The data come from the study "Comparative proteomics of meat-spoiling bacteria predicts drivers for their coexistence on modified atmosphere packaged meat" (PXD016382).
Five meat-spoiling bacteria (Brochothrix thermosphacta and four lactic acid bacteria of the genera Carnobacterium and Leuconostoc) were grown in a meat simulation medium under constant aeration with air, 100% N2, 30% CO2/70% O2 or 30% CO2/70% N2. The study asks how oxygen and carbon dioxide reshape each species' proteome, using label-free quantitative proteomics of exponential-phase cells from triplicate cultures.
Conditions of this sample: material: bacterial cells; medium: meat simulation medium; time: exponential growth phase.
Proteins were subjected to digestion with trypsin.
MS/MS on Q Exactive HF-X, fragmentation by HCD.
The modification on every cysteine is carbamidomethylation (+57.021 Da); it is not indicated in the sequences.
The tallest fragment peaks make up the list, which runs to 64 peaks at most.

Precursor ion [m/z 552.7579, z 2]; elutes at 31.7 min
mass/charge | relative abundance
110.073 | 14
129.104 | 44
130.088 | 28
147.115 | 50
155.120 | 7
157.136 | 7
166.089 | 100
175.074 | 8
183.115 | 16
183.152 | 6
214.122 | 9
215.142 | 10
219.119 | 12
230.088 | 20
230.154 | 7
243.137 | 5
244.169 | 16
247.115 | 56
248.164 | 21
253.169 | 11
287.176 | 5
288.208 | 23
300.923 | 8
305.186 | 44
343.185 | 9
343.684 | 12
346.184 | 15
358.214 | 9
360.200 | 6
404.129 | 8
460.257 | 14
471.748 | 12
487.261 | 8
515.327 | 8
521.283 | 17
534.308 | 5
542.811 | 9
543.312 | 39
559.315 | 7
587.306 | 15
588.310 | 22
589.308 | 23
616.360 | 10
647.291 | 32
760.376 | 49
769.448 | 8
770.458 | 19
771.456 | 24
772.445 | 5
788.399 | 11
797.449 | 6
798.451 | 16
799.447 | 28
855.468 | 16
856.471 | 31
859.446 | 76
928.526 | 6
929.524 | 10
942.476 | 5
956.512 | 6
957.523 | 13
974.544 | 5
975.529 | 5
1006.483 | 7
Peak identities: 288.21: y2+ +LR, 460.26: y4+ +GD, 559.32: y5+ +V, 788.40: y8+ +GDG, 175.07: a2+
Best hit: DSNGDGVGDLR - 0.90
Mods: none
Molecular formula: C42H69N15O20
Error: +15.3 ppm
Share of listed intensity explained: 6%
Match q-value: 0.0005
Order not fixed by the main ion series: D1-N3, G4-G6, G8-D9, L10-R11